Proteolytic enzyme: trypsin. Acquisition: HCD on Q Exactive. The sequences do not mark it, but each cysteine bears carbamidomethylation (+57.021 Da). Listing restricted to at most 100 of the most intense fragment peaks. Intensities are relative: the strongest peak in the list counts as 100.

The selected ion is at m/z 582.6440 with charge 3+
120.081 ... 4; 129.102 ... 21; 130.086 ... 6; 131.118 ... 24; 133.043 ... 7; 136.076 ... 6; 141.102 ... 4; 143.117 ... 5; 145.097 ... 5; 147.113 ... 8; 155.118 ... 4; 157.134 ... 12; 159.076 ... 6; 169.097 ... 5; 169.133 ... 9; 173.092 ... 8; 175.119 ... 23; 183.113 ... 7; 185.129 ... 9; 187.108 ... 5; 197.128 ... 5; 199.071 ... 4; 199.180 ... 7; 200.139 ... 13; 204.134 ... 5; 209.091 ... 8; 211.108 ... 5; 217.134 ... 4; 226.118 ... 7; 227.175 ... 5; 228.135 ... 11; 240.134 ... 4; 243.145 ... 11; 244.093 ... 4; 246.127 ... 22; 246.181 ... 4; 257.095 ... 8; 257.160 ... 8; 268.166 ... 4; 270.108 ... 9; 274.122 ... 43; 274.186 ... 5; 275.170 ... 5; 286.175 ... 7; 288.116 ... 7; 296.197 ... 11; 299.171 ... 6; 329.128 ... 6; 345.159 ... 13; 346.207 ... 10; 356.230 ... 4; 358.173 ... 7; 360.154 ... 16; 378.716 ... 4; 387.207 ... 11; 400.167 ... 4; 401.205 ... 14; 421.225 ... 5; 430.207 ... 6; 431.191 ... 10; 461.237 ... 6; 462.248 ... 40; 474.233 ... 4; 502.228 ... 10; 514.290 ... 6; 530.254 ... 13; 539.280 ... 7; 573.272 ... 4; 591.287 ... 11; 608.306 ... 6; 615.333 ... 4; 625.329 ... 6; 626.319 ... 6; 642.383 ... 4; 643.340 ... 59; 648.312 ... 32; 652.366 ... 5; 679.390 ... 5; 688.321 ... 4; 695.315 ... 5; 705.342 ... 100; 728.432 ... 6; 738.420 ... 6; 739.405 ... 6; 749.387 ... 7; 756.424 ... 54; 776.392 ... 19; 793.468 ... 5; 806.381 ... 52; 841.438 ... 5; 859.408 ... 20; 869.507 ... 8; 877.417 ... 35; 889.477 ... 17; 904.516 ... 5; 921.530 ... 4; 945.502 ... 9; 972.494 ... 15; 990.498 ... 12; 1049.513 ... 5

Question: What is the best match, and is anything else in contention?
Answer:
1. NKDTALILATGGEGMVR	secure

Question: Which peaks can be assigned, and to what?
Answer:
145.097 TA-CO internal
157.134 AL-CO internal
159.076 TG internal
173.092 TA internal
175.119 y1
185.129 AL internal
199.180 LI-CO internal
226.118 b2-NH3
227.175 LI internal
243.145 b2
244.093 GGE internal
257.160 y2-NH3
268.166 TAL-H2O internal
270.108 DTA-H2O internal
274.186 y2
286.175 TAL internal
288.116 DTA internal
358.173 b3
378.716 b7++
401.205 DTAL internal
430.207 y9-H2O++
462.248 y4
530.254 b5
591.287 y5
625.329 b6-H2O
626.319 b6-NH3
643.340 b6
648.312 y6
728.432 a7
738.420 b7-H2O
756.424 b7
806.381 y8
859.408 y9-H2O
869.507 b8
877.417 y9
972.494 y10-H2O
990.498 y10